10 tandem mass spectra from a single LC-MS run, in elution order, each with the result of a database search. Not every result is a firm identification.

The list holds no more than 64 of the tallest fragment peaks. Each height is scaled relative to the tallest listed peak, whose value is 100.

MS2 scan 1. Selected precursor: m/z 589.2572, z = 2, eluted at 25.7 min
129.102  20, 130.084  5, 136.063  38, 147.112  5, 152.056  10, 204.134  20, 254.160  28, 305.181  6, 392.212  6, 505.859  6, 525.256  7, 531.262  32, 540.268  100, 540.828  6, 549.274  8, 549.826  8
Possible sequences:
  RPAS(ph)MYSTGK (high)
  RPASMY(ph)STGK (very low)
Positional isomers that this scan does not fully resolve.
Modifications: phosphorylation on S4
Theoretical neutral mass: 1176.4999 Da
From protein: Tripartite motif-containing protein 2 (TRIM2, Q9C040)
Protein positions: 453-462
Species: Homo sapiens
Neutral mass: 1176.500 Da
Labelled peaks, taking the likeliest candidate:
y1-H2O 129.102
y1-NH3 130.084
y1 147.112
y2 204.134
b2 254.160
y3 305.181
y4 392.212
b5-H3PO4 525.256
precursor-H3PO4²⁺ 540.268

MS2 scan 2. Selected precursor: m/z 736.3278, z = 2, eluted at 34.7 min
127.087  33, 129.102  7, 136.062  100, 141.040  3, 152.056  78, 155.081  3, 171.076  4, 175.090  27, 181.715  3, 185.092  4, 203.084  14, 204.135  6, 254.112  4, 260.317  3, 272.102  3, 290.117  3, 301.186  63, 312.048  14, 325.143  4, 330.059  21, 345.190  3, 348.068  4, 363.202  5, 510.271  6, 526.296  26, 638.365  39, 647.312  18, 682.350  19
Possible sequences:
  AMSTTSISS(ph)PQPGK (moderate)
  AMSTTSIS(ph)SPQPGK (very low)
Positional isomers that this scan does not fully resolve.
From protein: Drebrin-like protein (DBNL, Q9UJU6)
Protein positions: 267-280
Species: Homo sapiens
Neutral mass: 1470.641 Da
Labelled peaks, taking the likeliest candidate:
y1-H2O 129.102
a2 175.090
b2 203.084
y2 204.135
b3-H2O 272.102
b3 290.117
y3 301.186
y5 526.296
y7-H3PO4 682.350

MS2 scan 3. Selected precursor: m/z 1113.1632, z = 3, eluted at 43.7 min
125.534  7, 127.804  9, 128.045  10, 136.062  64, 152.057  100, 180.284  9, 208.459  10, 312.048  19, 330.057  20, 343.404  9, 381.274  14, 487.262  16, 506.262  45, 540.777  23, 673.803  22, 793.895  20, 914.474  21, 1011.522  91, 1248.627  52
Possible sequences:
  VESGDPSLHPPPS(ph)PGTPSATPAS(ph)PPASATPSQR (very low)
  VESGDPSLHPPPSPGT(ph)PSATPAS(ph)PPASATPSQR (very low)
  VES(ph)GDPSLHPPPSPGTPSATPAS(ph)PPASATPSQR (very low)
  VESGDPS(ph)LHPPPSPGTPSATPAS(ph)PPASATPSQR (very low)
Positional isomers that this scan does not fully resolve.
Neutral mass: 3336.468 Da
Labelled peaks, taking the likeliest candidate:
y4 487.262
y10²⁺ 506.262
y11-H3PO4²⁺ 540.777
y13²⁺ 673.803
y9 914.474
y10 1011.522
y13-H3PO4 1248.627

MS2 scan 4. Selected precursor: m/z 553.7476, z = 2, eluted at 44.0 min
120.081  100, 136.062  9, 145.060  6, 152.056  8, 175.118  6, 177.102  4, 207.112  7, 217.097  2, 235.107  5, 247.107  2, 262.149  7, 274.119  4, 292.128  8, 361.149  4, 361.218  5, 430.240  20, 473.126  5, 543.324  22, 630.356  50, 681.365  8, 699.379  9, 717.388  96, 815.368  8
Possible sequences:
  SGFSSIS(ph)VSR (very high)
Modifications: phosphorylation on S7
Theoretical neutral mass: 1105.4805 Da
Neutral mass: 1105.481 Da
Labelled peaks:
imm. F 120.081
b2 145.060
y1 175.118
int FS-CO 207.112
int FS-H2O 217.097
int FS 235.107
y2 262.149
b3-H2O 274.119
b3 292.128
b4-H2O 361.149
y3 361.218
y4-H3PO4 430.240
y5-H3PO4 543.324
y6-H3PO4 630.356
y7-H3PO4 717.388
y7 815.368

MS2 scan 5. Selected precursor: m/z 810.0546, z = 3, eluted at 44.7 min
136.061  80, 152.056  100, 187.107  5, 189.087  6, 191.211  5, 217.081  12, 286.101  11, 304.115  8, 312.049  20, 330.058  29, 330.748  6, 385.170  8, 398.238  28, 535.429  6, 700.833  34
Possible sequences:
  SESVANLQAQPSLNSIHSS(ph)PGPK (very low)
  SESVANLQAQPSLNSIHS(ph)SPGPK (very low)
  SESVANLQAQPSLNS(ph)IHSSPGPK (very low)
  SESVANLQAQPS(ph)LNSIHSSPGPK (very low)
Positional isomers that this scan does not fully resolve.
Neutral mass: 2427.142 Da
Labelled peaks, taking the likeliest candidate:
a2 189.087
b2 217.081
b3-H2O 286.101
b3 304.115
b4-H2O 385.170
y4 398.238
y13²⁺ 700.833

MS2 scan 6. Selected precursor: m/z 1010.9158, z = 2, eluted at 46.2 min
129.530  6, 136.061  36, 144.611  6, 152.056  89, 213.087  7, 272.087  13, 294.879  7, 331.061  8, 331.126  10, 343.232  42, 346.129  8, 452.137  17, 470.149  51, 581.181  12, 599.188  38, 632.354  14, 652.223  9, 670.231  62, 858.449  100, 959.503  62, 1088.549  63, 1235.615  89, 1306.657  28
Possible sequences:
  S(ph)SDSEEAFETPESTTPVK (very low)
  SS(ph)DSEEAFETPESTTPVK (very low)
  SSDS(ph)EEAFETPESTTPVK (very low)
Positional isomers that this scan does not fully resolve.
From protein: Transforming acidic coiled-coil-containing protein 2 (TACC2, O95359)
Protein positions: 1946-1963
Species: Homo sapiens
Neutral mass: 2019.817 Da
Labelled peaks, taking the likeliest candidate:
b3-H3PO4 272.087
y3 343.232
y6 632.354
y8 858.449
y9 959.503
y10 1088.549
y11 1235.615
y12 1306.657

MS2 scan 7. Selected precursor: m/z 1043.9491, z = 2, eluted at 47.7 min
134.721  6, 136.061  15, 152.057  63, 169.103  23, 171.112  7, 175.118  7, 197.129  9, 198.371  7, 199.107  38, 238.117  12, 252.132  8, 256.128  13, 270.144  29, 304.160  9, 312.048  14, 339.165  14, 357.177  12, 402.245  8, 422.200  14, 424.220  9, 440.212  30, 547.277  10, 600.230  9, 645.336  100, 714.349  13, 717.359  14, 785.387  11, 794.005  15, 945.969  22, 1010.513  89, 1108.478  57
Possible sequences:
  TPASTPVS(ph)GTPQAS(ph)PMIER (low)
  TPAST(ph)PVSGTPQAS(ph)PMIER (very low)
  TPASTPVSGT(ph)PQAS(ph)PMIER (very low)
  TPAS(ph)TPVSGTPQAS(ph)PMIER (very low)
Positional isomers that this scan does not fully resolve.
From protein: BAR/IMD domain-containing adapter protein 2-like 1 (BAIAP2L1, Q9UHR4)
Protein positions: 248-266
Species: Homo sapiens
Neutral mass: 2085.884 Da
Labelled peaks, taking the likeliest candidate:
a2 171.112
y1 175.118
int PV 197.129
b2 199.107
int PAS-H2O 238.117
b3-H2O 252.132
int PAS 256.128
b3 270.144
y2 304.160
b4-H2O 339.165
b4 357.177
b5-H2O 440.212
y5 645.336
y7-H3PO4 785.387
y9-H3PO4 1010.513
y9 1108.478

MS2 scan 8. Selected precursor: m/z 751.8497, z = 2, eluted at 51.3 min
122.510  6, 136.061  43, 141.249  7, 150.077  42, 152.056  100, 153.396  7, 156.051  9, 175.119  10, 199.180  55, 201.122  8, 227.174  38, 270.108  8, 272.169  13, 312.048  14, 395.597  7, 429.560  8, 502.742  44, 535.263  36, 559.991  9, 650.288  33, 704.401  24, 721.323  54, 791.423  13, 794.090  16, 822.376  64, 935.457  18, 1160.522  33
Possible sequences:
  LLSSS(ph)LTADC(cam)SLR (low)
  LLSS(ph)SLTADC(cam)SLR (very low)
  LLS(ph)SSLTADC(cam)SLR (very low)
Positional isomers that this scan does not fully resolve.
From protein: N-alpha-acetyltransferase 30 (NAA30, Q147X3)
Protein positions: 186-198
Species: Homo sapiens
Neutral mass: 1501.685 Da
Labelled peaks, taking the likeliest candidate:
y1 175.119
a2 199.180
int LS 201.122
b2 227.174
y9-H3PO4²⁺ 502.742
y4 535.263
y5 650.288
y6 721.323
y7 822.376
y8 935.457

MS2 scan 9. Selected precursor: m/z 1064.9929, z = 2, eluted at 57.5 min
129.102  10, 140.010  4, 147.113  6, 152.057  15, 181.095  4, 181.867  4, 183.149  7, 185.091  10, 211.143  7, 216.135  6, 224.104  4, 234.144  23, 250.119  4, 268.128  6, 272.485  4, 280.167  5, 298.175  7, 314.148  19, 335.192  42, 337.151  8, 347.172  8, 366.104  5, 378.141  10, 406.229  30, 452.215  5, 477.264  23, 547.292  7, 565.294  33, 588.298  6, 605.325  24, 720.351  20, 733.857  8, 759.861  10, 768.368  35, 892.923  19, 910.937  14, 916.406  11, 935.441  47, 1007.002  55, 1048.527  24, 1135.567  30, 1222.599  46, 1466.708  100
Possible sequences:
  LPSPTS(ph)PFSSLSQDQAATSK (high)
Modifications: phosphorylation on S6
Theoretical neutral mass: 2127.9725 Da
From protein: LIM domain only protein 7 (LMO7, Q8WWI1)
Protein positions: 986-1005
Species: Homo sapiens
Neutral mass: 2127.971 Da
Labelled peaks:
y1-H2O 129.102
y1 147.113
a2 183.149
int PS 185.091
b2 211.143
y2-H2O 216.135
y2 234.144
b3-H2O 280.167
b3 298.175
y3 335.192
int PTS(ph) 366.104
y4 406.229
y5 477.264
b6-H3PO4 565.294
y6-NH3 588.298
y6 605.325
y7 720.351
y14²⁺ 733.857
y15-H3PO4²⁺ 768.368
y18-H3PO4²⁺ 910.937
y17²⁺ 916.406
y9 935.441
y10 1048.527
y11 1135.567
y12 1222.599
y14 1466.708

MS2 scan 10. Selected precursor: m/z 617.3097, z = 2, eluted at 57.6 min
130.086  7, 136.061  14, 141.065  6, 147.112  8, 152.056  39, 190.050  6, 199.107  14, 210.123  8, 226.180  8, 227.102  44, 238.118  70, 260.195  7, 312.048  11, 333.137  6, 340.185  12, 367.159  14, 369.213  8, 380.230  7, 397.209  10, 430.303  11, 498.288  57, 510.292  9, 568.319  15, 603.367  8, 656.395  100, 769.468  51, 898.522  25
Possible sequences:
  S(ph)APELPEGILK (very high)
Modifications: phosphorylation on S1
Theoretical neutral mass: 1232.6054 Da
From protein: Pleckstrin homology domain-containing family G member 6 (PLEKHG6, Q3KR16)
Protein positions: 645-655
Species: Homo sapiens
Neutral mass: 1232.605 Da
Labelled peaks:
y1-NH3 130.086
b2-H3PO4 141.065
y1 147.112
int PE-CO 199.107
int PE 227.102
b3-H3PO4 238.118
y2 260.195
int PEL 340.185
b4-H3PO4 367.159
int LPEG 397.209
y4 430.303
y9²⁺ 498.288
int PEGIL 510.292
precursor-H3PO4²⁺ 568.319
y6 656.395
y8 898.522

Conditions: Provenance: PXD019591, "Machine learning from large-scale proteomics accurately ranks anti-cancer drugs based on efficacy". The origin of the sample is Homo sapiens. Sample details: material: cancer cell line. Digest: trypsin. Acquired on Q Exactive Plus.